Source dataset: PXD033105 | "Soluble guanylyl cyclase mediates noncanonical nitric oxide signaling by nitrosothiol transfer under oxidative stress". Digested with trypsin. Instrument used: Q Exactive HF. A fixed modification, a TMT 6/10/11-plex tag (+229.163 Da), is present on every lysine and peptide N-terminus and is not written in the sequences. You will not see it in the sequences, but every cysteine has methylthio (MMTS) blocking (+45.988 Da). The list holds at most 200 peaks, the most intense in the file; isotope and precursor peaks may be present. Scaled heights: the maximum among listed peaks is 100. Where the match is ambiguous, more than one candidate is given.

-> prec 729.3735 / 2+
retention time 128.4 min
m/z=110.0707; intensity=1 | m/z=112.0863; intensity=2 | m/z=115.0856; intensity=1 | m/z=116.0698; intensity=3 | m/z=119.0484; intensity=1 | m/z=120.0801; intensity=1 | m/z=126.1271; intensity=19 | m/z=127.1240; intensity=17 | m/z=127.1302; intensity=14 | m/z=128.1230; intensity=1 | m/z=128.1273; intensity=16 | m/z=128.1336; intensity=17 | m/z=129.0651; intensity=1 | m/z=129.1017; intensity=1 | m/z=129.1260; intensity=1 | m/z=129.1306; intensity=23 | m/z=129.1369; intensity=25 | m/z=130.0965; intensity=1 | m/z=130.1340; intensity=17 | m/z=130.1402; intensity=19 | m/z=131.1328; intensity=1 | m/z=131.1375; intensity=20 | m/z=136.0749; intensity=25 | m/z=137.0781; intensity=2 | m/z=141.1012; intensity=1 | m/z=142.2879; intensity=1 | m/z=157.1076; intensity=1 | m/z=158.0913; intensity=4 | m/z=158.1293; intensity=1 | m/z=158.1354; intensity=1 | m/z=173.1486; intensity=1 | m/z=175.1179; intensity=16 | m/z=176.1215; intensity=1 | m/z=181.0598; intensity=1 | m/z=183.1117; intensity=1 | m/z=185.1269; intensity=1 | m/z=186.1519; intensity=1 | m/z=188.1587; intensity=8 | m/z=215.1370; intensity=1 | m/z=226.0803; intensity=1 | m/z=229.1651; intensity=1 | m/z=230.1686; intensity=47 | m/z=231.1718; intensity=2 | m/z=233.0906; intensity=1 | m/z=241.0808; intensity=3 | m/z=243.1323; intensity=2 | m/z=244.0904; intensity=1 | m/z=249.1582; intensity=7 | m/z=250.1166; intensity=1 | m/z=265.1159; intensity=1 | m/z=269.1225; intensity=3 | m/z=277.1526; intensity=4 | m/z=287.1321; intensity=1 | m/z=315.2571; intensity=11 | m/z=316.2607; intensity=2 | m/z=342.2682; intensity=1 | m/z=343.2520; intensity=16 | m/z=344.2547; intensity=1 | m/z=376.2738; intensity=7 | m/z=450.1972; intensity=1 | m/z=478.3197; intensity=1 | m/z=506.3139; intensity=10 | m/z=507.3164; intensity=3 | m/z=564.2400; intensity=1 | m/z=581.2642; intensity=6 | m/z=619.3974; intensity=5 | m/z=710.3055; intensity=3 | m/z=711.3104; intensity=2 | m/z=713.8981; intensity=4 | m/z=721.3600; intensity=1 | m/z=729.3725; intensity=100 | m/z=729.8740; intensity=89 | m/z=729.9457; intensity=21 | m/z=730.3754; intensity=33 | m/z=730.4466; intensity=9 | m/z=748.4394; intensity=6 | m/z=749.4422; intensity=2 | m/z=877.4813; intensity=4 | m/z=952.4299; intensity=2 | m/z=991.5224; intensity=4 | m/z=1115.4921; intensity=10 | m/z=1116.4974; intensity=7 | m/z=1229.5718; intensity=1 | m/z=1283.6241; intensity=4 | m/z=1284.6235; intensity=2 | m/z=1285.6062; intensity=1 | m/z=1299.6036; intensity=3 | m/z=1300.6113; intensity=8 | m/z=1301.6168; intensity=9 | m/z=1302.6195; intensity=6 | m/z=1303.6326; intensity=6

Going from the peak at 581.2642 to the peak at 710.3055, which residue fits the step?
Gap 129.0413: glutamate (E), residue mass 129.0426.

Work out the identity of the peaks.
175.1179 -> y1+ +R | 581.2642 -> y4+ +NYE | 710.3055 -> y5+ +E | 952.4299 -> y7+ +LE | 1115.4921 -> y8+ +Y | 343.2520 -> b1+ +I | 506.3139 -> b2+ +Y | 619.3974 -> b3+ +L | 748.4394 -> b4+ +E | 877.4813 -> b5+ +E | 991.5224 -> b6+ +N | 1283.6241 -> b8+ +YE | 157.1076 -> y1-H2O+ | 158.0913 -> y1-NH3+ | 287.1321 -> y2-NH3+ | 450.1972 -> y3-NH3+ | 564.2400 -> y4-NH3+ | 315.2571 -> a1+ | 478.3197 -> a2+ | 729.3725 -> parent++ | 215.1370 -> internal LE-CO | 226.0803 -> internal EN-H2O | 243.1323 -> internal LE | 244.0904 -> internal EN | 249.1582 -> internal YL-CO | 277.1526 -> internal YL | 112.0863 -> imm R-NH3 | 136.0749 -> imm Y | 230.1686 -> cleaved tag | 126.1271 -> reporter | 127.1240 -> reporter | 127.1302 -> reporter | 128.1230 -> reporter | 128.1273 -> reporter | 128.1336 -> reporter | 129.1260 -> reporter | 129.1306 -> reporter | 129.1369 -> reporter | 130.1340 -> reporter | 130.1402 -> reporter | 131.1328 -> reporter | 131.1375 -> reporter | 137.0781 -> imm Y 13C | 176.1215 -> y1+ 13C | 231.1718 -> cleaved tag 13C | 316.2607 -> a1+ 13C | 344.2547 -> b1+ 13C | 507.3164 -> b2+ 13C | 711.3104 -> y5+ 13C | 729.8740 -> parent++ 13C | 730.3754 -> parent++ 13C2 | 749.4422 -> b4+ 13C | 1116.4974 -> y8+ 13C | 1284.6235 -> b8+ 13C

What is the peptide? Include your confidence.
- IYLEENYER (confidence 0.99)